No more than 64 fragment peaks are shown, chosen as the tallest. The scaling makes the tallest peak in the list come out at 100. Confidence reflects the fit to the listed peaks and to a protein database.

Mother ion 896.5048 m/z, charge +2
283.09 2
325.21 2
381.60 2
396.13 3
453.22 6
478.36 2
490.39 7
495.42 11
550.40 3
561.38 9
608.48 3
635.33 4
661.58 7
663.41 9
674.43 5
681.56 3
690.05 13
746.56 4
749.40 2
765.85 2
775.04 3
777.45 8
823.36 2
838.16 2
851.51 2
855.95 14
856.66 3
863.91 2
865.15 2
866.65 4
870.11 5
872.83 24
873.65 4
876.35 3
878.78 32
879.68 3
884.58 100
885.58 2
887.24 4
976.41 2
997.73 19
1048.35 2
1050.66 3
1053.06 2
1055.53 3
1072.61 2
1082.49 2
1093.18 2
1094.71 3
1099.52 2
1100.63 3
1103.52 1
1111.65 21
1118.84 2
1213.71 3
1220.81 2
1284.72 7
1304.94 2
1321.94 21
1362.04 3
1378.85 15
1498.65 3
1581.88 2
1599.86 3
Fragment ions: y8 (884.58), y12 (1321.94), y10 (1111.65), y9 (997.73), y13 (1378.85), y13^2 (690.05), y5 (561.38), b7-18 (663.41), b8-18 (777.45), b13-18 (1284.72), y12^2 (661.58), y4 (490.39), b5-18 (453.22), y6 (674.43), y14^2 (746.56), y8-18 (866.65), b4-18 (396.13), y15^2 (775.04), b12-18 (1213.71), b16-18 (1599.86), y10-17 (1094.71), b6-18 (550.40), b11-18 (1100.63), y12-17 (1304.94), y8 isotope (885.58)
Suggested sequence: (+57.02)-EGGLGPLNIPLLADVTR
Posterior probability: 0.40
Other possibilities: E(+57.02)GGLGPLNIPLLADVTR (prob. 0.15); other (prob. 0.45)
Localization is not certain.
Precursor neutral mass: 1790.995 Da

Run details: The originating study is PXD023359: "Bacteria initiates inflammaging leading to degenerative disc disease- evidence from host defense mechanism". Biological source: Homo sapiens. Sample details: clinical group: degenerated disc. The protease used was trypsin. Note that the data were acquired on LTQ Orbitrap Velos with CID fragmentation. Fragments were measured at unit resolution, so match them within 0.5 m/z.